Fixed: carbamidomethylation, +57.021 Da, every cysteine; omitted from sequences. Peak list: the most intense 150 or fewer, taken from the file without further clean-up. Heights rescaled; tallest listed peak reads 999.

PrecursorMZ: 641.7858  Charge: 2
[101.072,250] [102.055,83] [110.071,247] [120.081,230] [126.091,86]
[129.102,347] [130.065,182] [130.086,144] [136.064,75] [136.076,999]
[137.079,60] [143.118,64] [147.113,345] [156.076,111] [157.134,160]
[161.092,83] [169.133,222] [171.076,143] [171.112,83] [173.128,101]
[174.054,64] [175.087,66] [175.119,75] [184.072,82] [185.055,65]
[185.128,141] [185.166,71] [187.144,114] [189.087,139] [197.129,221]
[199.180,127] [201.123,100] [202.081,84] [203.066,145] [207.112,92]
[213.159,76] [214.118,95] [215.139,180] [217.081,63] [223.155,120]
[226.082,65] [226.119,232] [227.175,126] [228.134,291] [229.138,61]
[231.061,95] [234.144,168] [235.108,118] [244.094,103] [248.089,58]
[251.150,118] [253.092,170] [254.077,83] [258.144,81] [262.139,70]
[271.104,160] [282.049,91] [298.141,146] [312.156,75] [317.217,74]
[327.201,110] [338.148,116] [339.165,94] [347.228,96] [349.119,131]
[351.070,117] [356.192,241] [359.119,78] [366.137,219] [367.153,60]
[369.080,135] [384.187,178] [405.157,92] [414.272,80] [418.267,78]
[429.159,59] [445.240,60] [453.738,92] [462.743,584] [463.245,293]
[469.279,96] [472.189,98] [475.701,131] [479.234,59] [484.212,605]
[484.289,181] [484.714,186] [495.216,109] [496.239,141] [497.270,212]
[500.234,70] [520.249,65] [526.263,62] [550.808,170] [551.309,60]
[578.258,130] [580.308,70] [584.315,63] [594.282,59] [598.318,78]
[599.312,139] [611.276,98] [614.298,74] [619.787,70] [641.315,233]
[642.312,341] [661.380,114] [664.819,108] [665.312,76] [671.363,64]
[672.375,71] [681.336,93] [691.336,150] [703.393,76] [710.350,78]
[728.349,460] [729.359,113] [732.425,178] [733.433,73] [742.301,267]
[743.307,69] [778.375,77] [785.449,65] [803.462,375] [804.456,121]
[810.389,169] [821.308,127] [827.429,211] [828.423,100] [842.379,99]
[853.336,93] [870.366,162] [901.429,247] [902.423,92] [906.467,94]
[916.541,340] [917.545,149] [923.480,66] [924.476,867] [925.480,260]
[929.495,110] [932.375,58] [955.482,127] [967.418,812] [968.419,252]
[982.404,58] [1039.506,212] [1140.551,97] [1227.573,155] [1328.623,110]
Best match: DSIPQMDSFDK
Confidence: very strong
PTMs: none; Monoisotopic mass: 1281.5547 Da; Matched intensity: 20%; Residues the ladder does not order: D1-S2, M6-D7, S8-F9
Fragment ions:
mz,ion
101.072,Q immonium
120.081,F immonium
129.102,y1-H2O
130.086,y1-NH3
147.113,y1
185.055,b2-H2O
203.066,b2
262.139,y2
298.141,b3-H2O
475.701,y8-NH3++
484.212,y8++
484.714,y8++ iso1
496.239,y4
742.301,y6
743.307,y6 iso1
853.336,y7-NH3
870.366,y7
967.418,y8
968.419,y8 iso1

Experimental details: Proteins were proteolysed with trypsin. MS2 fragmentation method: HCD.